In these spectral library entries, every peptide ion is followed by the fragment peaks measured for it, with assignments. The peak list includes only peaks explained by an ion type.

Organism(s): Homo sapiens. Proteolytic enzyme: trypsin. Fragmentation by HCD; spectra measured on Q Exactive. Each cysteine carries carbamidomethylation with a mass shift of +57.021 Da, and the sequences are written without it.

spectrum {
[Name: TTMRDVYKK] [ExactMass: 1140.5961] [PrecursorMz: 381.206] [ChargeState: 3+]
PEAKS
1) 129.1022:999 y1-H2O
2) 130.0862:667 y1-NH3
3) 520.7810:515 y8++
4) 147.1126:454 y1
5) 470.2573:402 y7++
6) 175.1075:188 a2
7) 136.0756:125 imm. Y
8) 275.2074:98 y2
9) 438.2707:85 y3
10) 511.7756:83 y8-H2O++
}
Est. probability: 99%